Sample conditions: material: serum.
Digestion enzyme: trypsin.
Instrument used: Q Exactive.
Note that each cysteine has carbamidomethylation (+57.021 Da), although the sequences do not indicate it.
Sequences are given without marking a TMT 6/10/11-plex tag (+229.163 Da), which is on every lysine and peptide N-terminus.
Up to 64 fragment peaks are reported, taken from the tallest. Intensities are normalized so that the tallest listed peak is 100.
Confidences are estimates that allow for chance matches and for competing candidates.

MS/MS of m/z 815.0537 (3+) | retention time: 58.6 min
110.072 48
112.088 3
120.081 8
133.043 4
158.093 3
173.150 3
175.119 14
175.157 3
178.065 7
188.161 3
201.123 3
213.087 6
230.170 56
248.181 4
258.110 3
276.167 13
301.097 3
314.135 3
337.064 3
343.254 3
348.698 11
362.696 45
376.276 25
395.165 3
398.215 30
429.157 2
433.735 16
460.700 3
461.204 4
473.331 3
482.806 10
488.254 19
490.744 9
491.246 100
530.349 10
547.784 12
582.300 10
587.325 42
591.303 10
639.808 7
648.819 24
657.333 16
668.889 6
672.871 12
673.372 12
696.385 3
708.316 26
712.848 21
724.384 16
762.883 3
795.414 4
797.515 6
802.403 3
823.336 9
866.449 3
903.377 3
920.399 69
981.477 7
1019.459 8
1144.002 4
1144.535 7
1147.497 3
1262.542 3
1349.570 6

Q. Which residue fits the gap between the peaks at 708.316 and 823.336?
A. Delta = 115.020; match: aspartate (D) (residue mass 115.027).

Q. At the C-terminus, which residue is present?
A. Arginine (R)

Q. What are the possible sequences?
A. {"EEVHAADLSDQVPDTDSETR": "99%"}

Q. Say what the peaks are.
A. y1 +R at 175.119 | y2 +T at 276.167 | y6 at 708.316 | y7 +D at 823.336 | y8 +P at 920.399 | y8^2 at 460.700 | y9 +V at 1019.459 | y11 +DQ at 1262.542 | y12 +S at 1349.570 | b2 +EE at 488.254 | b3 +V at 587.325 | b4 +H at 724.384 | b4^2 at 362.696 | b5 +A at 795.414 | b5^2 at 398.215 | b6 +A at 866.449 | b6^2 at 433.735 | b7 +D at 981.477 | b7^2 at 491.246 | b8^2 +L at 547.784 | b9^2 +S at 591.303 | b10^2 +D at 648.819 | b11^2 +Q at 712.848 | y1-NH3 at 158.093 | y8-NH3 at 903.377 | b9-H2O^2 at 582.300 | b10-H2O^2 at 639.808 | b13-NH3^2 at 802.403 | a4 at 696.385 | int. LS at 201.123 | int. PD at 213.087 | int. AAD at 258.110 | int. PDT at 314.135 | int. HAAD at 395.165 | imm. H at 110.072 | imm. R-NH3 at 112.088 | intact tag at 230.170